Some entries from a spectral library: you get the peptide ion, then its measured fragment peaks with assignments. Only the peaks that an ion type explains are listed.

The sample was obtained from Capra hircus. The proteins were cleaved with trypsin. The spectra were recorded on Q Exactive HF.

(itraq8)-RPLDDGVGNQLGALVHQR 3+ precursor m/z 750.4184
101.071 24 Q immonium
110.071 43 H immonium
157.096 4 int GV
172.072 9 int GN
175.119 31 y1
237.136 6 int VH
242.150 10 int QL
243.109 5 int NQ
266.126 12 int HQ
286.153 12 y2-NH3
300.131 5 int GNQ
303.178 17 y2
305.209 7 tag ion
393.740 29 b4²⁺
423.210 18 y3-NH3
440.237 28 y3
451.252 57 b5²⁺
461.309 20 b1
478.277 5 int LVHQ
479.765 41 b6²⁺
502.794 5 y9-NH3²⁺
522.279 5 y4-NH3
529.299 22 b7²⁺
539.306 23 y4
557.811 25 b8²⁺
605.826 4 b9-H2O²⁺
606.321 12 b9-NH3²⁺
614.831 41 b9²⁺
652.393 17 y5
670.341 13 b10-NH3²⁺
678.857 23 b10²⁺
723.429 19 y6
755.398 7 b12-NH3²⁺
763.416 9 y7-NH3
780.447 100 y7
786.477 19 b4
790.429 4 b13-H2O²⁺
893.529 40 y8
901.503 29 b5
941.494 7 b6-NH3
958.523 28 b6
1004.559 7 y9-NH3
1021.585 9 y9
1029.598 18 a7
1057.585 9 b7
1114.618 15 b8
1135.623 4 y10
1192.648 8 y11
1228.645 16 b9
Reliability: 99%

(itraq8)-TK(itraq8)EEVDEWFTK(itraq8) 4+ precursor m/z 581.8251
102.055 14 E immonium
159.092 100 W immonium
245.077 3 int DE
267.680 3 y2-H2O²⁺
276.685 6 y2²⁺
305.209 10 tag ion
406.257 6 b1
419.778 10 b2²⁺
434.255 4 y4-H2O²⁺
451.314 48 y1
484.301 16 b3²⁺
539.818 2 b4-H2O²⁺
548.822 39 b4²⁺
552.362 40 y2
598.357 10 b5²⁺
646.867 9 b6-H2O²⁺
655.870 74 b6²⁺
681.417 8 y3-H2O
699.429 11 y3
720.393 36 b7²⁺
Reliability: 99%

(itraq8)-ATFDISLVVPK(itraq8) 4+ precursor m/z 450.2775
173.129 15 int IS-CO
183.113 8 int IS-H2O
185.165 4 int LV-CO
201.124 32 int IS
213.160 4 int LV
229.119 5 int DI
263.103 9 int FD
274.687 100 y2²⁺
296.194 3 int VVP
305.209 14 tag ion
348.257 4 a1
376.246 59 b1
459.281 24 b2-H2O
477.293 31 b2
548.368 83 y2
606.359 4 b3-H2O
624.365 14 b3
647.437 5 y3
721.376 11 b4-H2O
739.387 77 b4
852.473 11 b5
921.493 38 b6-H2O
939.497 19 b6
1034.577 4 b7-H2O
1052.592 4 b7
Reliability: 99%

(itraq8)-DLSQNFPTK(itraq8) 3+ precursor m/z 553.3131
101.071 18 Q immonium
171.112 8 int PT-CO
198.088 5 int SQ-H2O
199.107 3 int PT
216.098 6 int SQ
243.109 4 int QN
245.126 2 int FP
305.209 10 tag ion
325.212 11 y3²⁺
420.235 100 b1
451.314 33 y1
533.320 46 b2
592.356 6 a3
602.341 30 b3-H2O
620.353 25 b3
631.402 5 y3-H2O
649.415 46 y3
720.413 6 a4
730.401 12 b4-H2O
748.409 28 b4
796.487 4 y4
834.452 8 a5
844.446 3 b5-H2O
845.426 4 b5-NH3
862.454 40 b5
Reliability: 99%

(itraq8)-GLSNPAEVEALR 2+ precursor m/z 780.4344
175.118 84 y1
298.140 42 int PAE
359.239 46 y3
362.230 100 b1
447.320 23 a2
587.354 30 y5
676.391 66 b4
884.484 50 y8
973.524 27 b7
1072.577 16 b8
1085.568 77 y10
1198.640 18 y11
Reliability: 99%